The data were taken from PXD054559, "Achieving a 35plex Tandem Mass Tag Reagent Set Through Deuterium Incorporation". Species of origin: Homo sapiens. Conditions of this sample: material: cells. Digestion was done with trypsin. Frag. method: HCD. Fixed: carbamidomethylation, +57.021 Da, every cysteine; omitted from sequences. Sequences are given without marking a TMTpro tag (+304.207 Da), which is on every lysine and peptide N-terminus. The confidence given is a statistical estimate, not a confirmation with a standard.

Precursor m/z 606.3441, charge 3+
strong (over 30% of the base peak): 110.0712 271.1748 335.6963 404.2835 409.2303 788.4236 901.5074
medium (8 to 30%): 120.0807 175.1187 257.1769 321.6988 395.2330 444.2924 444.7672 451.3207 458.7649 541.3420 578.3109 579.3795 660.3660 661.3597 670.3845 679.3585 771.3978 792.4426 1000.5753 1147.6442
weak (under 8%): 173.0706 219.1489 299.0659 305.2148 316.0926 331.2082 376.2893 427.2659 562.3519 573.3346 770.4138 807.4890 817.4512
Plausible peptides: {"VHEFVLQSELGVR": 0.99}
Mass error: -3.5 ppm; Backbone bonds with an ion: 11 of 12; Species: Homo sapiens; Measured neutral mass: 1816.010 Da; Order not fixed by the main ion series: G11-V12
Assigned peaks: Imm-H (110.0712); Imm-F (120.0807); y1 (175.1187); b2++ (271.1748); intact tag (305.2148); y3 (331.2082); b3++ (335.6963); a1 (376.2893); b1 (404.2835); b4++ (409.2303); y4-NH3 (427.2659); y4 (444.2924); b5++ (458.7649); b2 (541.3420); y5 (573.3346); y6 (660.3660); b3 (670.3845); y7-H2O (770.4138); y7-NH3 (771.3978); y7 (788.4236); b4 (817.4512); y8 (901.5074); y9 (1000.5753); y10 (1147.6442)